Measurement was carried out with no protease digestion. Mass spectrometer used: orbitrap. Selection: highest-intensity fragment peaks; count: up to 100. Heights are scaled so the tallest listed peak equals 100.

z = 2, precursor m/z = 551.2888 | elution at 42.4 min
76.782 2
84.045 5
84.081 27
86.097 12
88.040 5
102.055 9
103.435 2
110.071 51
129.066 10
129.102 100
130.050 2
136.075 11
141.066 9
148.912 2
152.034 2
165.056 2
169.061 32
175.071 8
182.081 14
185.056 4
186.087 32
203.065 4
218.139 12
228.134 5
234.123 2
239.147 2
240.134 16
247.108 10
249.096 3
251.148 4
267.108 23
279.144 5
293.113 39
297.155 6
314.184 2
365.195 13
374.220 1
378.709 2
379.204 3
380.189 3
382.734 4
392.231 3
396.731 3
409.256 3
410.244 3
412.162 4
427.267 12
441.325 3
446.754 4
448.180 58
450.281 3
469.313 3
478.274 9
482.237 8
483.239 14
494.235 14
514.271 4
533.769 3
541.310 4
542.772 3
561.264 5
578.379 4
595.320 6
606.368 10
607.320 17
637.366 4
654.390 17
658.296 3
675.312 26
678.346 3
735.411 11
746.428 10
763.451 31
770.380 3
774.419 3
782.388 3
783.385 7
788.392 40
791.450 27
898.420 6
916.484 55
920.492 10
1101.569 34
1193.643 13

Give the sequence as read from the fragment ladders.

At charge 2+, a precursor m/z of 551.2888 gives a neutral mass of 1100.563 Da.

y ladder as read from the C-terminus, with water plus a proton (19.018) as the base:
y1 182.081: +163.063 = Y
y3 448.180: +266.099 = possibly E + H
y4 561.264: +113.084 = L/I
y5 675.312: +114.048 = N
y6 788.392: +113.080 = L/I
y7 916.484: +128.092 = K
Gap between the last y ion and the whole peptide (MH+): 185.09 = possibly A + N, or G + Q

b series | from N-terminus | start H+ (1.007):
b2 186.087: +185.080 = possibly A + N, or G + Q
b3 314.184: +128.097 = K
b4 427.267: +113.083 = L/I
b5 541.310: +114.043 = N
b6 654.390: +113.080 = L/I
b7 791.450: +137.060 = H
b8 920.492: +129.042 = E
From the final b ion to the whole peptide (MH+ minus water): 163.07 = Y

Result: <gap 185.080>KLNLHEY, incomplete where a mass is shown. Each L may be isoleucine.

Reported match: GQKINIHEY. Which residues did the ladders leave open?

185.080: GQ, 185.080 by calculation
Calculated mass 1100.561 Da; observed 1100.563 Da.

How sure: 0.99
Annotated peaks: 84.045 = imm E-H2O, 84.081 = imm K-NH3, 86.097 = imm L/I, 102.055 = imm E, 110.071 = imm H, 136.075 = imm Y, 169.061 = b2-NH3, 182.081 = y1, 186.087 = b2, 228.134 = internal-IN, 249.096 = internal-HE-H2O, 251.148 = internal-IH, 267.108 = internal-HE, 293.113 = y2-H2O, 297.155 = b3-NH3, 314.184 = b3, 365.195 = internal-NIH, 380.189 = internal-IHE, 409.256 = b4-H2O, 410.244 = b4-NH3, 427.267 = b4, 448.180 = y3, 469.313 = internal-KINI, 478.274 = internal-INIH, 494.235 = internal-NIHE, 514.271 = y8-NH3++, 541.310 = b5, 542.772 = precursor-NH3++, 561.264 = y4, 637.366 = b6-NH3, 654.390 = b6, 675.312 = y5, 763.451 = a7, 770.380 = y6-H2O, 774.419 = b7-NH3, 788.392 = y6, 791.450 = b7, 916.484 = y7, 920.492 = b8, 1101.569 = precursor